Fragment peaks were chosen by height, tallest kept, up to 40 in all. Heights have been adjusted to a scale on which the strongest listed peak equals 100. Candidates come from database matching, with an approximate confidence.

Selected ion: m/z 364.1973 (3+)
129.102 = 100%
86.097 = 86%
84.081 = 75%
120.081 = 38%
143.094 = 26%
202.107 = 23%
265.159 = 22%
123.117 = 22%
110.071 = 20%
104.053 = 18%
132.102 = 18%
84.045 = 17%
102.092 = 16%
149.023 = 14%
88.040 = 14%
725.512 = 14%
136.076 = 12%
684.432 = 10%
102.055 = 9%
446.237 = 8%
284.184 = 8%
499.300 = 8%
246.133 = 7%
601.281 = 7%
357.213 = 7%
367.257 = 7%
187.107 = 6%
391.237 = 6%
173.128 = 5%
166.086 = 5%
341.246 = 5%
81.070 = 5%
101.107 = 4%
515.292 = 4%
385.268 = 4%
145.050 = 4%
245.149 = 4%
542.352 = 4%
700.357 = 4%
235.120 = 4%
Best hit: KLDEDVKMI (very high, 99%)
Mods: none
Molecular formula: C47H83N11O16S
Backbone bonds with an ion: 4 of 8
Protein's organism: Homo sapiens
Stretches of unproven order: K1-D3, E4-D5, K7-M8
Fragment matches: 84.045 = E-H2O immonium, 84.081 = K-NH3 immonium, 86.097 = L/I immonium, 88.040 = D immonium, 101.107 = a1, 102.055 = E immonium, 104.053 = M immonium, 132.102 = y1, 235.120 = b4-NH3 2+, 357.213 = b3, 391.237 = y3, 601.281 = b5, 700.357 = b6

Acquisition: Source species: Homo sapiens. The experiment did not involve protease digestion of the sample. For these measurements the instrument was Q Exactive.